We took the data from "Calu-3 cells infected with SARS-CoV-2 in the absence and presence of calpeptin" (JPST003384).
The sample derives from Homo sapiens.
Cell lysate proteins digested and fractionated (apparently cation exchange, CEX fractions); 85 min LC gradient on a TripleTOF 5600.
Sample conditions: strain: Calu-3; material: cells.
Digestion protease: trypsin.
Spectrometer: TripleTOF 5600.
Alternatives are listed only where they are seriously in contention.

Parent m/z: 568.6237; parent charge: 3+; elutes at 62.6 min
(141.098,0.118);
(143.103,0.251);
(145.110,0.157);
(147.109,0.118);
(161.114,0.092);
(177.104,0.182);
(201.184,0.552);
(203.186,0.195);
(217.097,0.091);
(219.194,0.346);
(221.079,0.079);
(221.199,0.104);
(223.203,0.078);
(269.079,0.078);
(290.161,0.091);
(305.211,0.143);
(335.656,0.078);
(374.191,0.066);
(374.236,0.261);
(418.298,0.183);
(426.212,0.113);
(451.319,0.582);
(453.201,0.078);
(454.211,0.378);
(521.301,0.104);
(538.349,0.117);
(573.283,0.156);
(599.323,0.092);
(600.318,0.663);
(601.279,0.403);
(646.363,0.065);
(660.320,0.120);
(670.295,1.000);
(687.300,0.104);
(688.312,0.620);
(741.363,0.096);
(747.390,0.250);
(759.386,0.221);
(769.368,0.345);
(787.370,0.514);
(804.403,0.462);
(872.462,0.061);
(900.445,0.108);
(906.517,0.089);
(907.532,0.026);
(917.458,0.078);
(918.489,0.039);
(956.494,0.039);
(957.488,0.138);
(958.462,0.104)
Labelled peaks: 451.319 [y1 +K(itraq8)] | 600.318 [y2 +C(mmts)] | 747.390 [y3 +F] | 374.191 [y3^2] | 804.403 [y4 +G] | 454.211 [b1 +(itraq8)-C(mmts)] | 601.279 [b2 +F] | 688.312 [b3 +S] | 787.370 [b4 +V] | 900.445 [b5 +L] | 957.488 [b6 +G] | 670.295 [b3-H2O] | 769.368 [b4-H2O] | 426.212 [a1] | 573.283 [a2] | 660.320 [a3] | 759.386 [a4] | 305.211 [cleaved tag]
Candidate: (itraq8)-C(mmts)FSVLGFC(mmts)K(itraq8)
ID confidence: 99%
Modifications: an iTRAQ 8-plex tag on the N-terminus, methylthio (MMTS) blocking on C1, methylthio (MMTS) blocking on C8 and an iTRAQ 8-plex tag on K9; Mass error: -2.1 ppm; Bonds covered: 8 of 8; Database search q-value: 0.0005; Protein match: X-ray repair cross-complementing protein 5 (XRCC5, P13010); Residues: 339-347; Organism: Homo sapiens; Observed mass: 1702.849 Da